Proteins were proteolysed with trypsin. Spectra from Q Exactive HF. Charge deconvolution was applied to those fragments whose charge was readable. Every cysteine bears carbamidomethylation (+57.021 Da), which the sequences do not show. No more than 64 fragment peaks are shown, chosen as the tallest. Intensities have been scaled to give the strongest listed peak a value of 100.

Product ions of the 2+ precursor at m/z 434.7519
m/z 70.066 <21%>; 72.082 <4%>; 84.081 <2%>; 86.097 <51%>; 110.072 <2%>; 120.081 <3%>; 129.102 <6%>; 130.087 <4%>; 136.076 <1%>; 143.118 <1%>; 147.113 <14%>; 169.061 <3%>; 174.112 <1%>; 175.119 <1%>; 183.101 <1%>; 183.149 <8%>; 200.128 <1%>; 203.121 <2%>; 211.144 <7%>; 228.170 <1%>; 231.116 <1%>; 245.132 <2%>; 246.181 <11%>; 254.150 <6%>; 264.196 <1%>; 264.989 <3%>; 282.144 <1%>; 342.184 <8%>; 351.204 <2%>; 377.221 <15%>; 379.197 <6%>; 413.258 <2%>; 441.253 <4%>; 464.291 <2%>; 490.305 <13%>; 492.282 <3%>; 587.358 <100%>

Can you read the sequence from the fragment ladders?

Precursor m/z = 434.7519, charge = 2+, neutral mass = 867.489 Da.

With water plus a proton (19.018) as the starting point, the y ladder from the C-terminus reads:
y1 147.113: +128.095 = K
y2 246.181: +99.068 = V
y3 377.221: +131.040 = M
y4 490.305: +113.084 = L/I
y5 587.358: +97.053 = P
Subtracting the last y ion from MH+: 281.14 = unidentified residues

The b series goes from the N-terminus, and its starting value is a proton (1.007):
b? 169.061: +168.054 = unidentified residues
b? 282.144: +113.083 = L/I
b? 379.197: +97.053 = P
b? 492.282: +113.085 = L/I
Beyond the last b ion, up to the whole peptide (MH+, less water): 358.20 = unidentified residues

The steps fix [gap 168.054]LPLMVK, where a mass stands for residues that they leave open. I and L are not distinguished.

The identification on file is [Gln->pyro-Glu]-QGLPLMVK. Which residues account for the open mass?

- [Gln->pyro-Glu]-QG: calculated 168.053, observed 168.054
The whole peptide comes to 867.489 Da, against 867.489 measured.

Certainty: 99%
Ions assigned: immonium P = 70.07, immonium V = 72.08, immonium K-NH3 = 84.08, immonium L/I = 86.10, y1-H2O = 129.10, y1-NH3 = 130.09, y1 = 147.11, b2 = 169.06, int LP-CO = 183.15, int MV-CO = 203.12, int LP = 211.14, y2-H2O = 228.17, int MV = 231.12, int LM = 245.13, y2 = 246.18, a3 = 254.15, b3 = 282.14, int PLM = 342.18, a4 = 351.20, y3 = 377.22, b4 = 379.20, int PLMV = 441.25, y4 = 490.31, b5 = 492.28, y5 = 587.36